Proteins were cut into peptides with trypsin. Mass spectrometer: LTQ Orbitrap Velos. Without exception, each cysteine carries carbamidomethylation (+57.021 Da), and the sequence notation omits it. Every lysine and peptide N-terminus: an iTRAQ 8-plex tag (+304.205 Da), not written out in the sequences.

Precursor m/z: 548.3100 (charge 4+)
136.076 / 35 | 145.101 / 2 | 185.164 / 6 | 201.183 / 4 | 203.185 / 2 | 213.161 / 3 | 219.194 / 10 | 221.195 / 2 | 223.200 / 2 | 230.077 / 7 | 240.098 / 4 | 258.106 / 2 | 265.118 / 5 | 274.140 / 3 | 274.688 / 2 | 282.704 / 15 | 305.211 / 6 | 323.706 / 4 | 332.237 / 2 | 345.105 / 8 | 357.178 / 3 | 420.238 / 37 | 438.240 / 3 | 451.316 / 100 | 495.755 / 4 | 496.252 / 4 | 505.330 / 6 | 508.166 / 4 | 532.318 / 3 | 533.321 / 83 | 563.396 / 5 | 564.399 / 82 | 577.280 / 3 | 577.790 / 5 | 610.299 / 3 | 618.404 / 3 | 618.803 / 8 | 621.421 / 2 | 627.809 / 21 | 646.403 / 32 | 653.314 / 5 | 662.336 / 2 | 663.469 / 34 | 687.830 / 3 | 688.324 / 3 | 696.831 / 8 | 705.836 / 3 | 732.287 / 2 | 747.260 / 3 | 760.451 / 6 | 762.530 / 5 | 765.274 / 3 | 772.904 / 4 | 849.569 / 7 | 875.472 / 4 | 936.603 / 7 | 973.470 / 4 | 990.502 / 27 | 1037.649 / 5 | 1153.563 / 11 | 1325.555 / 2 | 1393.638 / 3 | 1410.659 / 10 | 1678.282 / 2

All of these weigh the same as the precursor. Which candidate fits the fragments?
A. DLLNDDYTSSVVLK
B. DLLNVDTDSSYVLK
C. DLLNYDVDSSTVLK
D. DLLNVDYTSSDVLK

Answer: A

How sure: confident, 99%
Ions assigned:
451.316 → y1
533.321 → b2
564.399 → y2
420.238 → b1
136.076 → immonium Y
663.469 → y3
646.403 → b3
990.502 → b6
282.704 → y2++
1153.563 → b7
1410.659 → b10-H2O
345.105 → NDD internal
230.077 → ND internal
936.603 → y6
849.569 → y5
760.451 → b4
185.164 → VL-CO internal
505.330 → a2
305.211 → tag ion
1037.649 → y7
762.530 → y4
265.118 → YT internal
973.470 → b6-NH3
875.472 → b5
508.166 → NDDY internal
772.904 → y11++
618.404 → a3
274.140 → SSV internal
213.161 → VL internal
332.237 → y3++